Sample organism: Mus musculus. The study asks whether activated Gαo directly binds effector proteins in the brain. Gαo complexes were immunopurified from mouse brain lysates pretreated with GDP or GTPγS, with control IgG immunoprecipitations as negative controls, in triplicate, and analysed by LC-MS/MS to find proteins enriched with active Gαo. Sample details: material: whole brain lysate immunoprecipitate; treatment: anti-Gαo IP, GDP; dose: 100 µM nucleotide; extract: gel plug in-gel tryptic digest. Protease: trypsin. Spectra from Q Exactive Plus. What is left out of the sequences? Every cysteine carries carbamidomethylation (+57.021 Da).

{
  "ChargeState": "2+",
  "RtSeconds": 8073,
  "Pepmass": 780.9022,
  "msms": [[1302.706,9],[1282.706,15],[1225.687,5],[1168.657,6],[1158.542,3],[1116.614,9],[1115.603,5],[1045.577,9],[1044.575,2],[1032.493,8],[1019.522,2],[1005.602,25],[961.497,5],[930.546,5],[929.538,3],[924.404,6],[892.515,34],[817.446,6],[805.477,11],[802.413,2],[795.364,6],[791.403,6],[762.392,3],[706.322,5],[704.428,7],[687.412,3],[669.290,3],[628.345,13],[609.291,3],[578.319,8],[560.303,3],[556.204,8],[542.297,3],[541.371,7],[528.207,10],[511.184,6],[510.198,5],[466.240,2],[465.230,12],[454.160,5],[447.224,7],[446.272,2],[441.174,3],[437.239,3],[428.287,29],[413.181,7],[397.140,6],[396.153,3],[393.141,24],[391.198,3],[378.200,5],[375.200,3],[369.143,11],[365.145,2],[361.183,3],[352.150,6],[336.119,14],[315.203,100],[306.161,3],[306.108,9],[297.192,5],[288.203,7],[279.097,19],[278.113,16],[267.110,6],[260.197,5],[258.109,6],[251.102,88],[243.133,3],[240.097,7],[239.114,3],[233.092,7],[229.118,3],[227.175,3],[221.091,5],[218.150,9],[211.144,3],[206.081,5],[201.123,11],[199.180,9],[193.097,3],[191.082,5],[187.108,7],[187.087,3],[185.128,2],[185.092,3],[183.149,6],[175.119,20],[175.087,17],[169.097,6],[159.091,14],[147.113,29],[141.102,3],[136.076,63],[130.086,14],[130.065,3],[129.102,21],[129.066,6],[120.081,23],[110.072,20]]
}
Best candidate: DYGGYLSTYILPAK (99%)
Modified residues: none
Calculated monoisotopic mass: 1559.7872 Da
Precursor error: +1.7 ppm
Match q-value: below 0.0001
Observed mass: 1559.790 Da
Order taken from the database: D1-Y2
Assignments: y1-H2O at 129.10, y1-NH3 at 130.09, imm(Y) at 136.08, int(PA-CO) at 141.10, y1 at 147.11, int(PA) at 169.10, int(LP-CO) at 183.15, int(YG-CO) at 193.10, int(IL-CO) at 199.18, y2-NH3 at 201.12, int(LP) at 211.14, y2 at 218.15, int(YG) at 221.09, int(IL) at 227.18, a2 at 251.10, int(YGG) at 278.11, b2 at 279.10, y3-H2O at 297.19, y3 at 315.20, b3 at 336.12, int(STY) at 352.15, a4 at 365.15, int(TYI) at 378.20, int(GGYL) at 391.20, b4 at 393.14, y4 at 428.29, int(YGGY) at 441.17, a5 at 528.21, y5 at 541.37, b5 at 556.20, b6 at 669.29, y6-NH3 at 687.41, y6 at 704.43, y7 at 805.48, y8 at 892.52, y9 at 1005.60, y10 at 1168.66, y11 at 1225.69, y12 at 1282.71